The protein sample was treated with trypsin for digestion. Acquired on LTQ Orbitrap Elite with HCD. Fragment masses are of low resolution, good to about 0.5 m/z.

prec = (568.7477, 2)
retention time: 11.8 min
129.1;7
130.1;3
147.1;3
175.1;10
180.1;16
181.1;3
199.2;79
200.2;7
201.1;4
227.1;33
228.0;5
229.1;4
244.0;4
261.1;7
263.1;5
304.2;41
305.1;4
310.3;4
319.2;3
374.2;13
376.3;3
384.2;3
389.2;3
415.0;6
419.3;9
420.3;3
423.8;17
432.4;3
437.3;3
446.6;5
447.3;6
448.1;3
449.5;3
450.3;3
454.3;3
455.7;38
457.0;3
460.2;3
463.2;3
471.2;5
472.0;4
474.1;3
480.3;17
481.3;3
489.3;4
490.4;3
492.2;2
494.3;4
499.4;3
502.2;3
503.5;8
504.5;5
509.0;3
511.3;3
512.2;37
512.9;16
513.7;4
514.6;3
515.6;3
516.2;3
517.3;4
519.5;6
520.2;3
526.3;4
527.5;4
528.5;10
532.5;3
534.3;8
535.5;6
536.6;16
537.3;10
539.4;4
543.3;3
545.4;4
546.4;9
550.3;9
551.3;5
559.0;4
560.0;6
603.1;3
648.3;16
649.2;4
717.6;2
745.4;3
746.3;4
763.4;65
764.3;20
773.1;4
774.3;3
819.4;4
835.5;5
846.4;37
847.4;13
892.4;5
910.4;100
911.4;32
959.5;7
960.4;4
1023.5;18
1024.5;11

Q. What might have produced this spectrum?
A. ILM(+15.99)DNDDER - 99%

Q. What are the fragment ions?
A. 910.4 = y7, 199.2 = a2, 763.4 = y6, 304.2 = y2, 455.7 = y7(2+), 512.2 = y8(2+), 227.1 = b2, 911.4 = y7 13C, 764.3 = y6 13C, 1023.5 = y8, 648.3 = y5, 374.2 = b3, 1024.5 = y8 13C, 175.1 = y1, 419.3 = y3, 534.3 = y4, 471.2 = b4-H2O, 892.4 = y7-H2O, 489.3 = b4, 746.3 = y6-NH3, 649.2 = y5 13C, 516.2 = y4-H2O, 745.4 = y6-H2O, 420.3 = y3 13C

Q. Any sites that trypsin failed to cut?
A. Zero missed sites.

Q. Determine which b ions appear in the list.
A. b2, b3 and b4.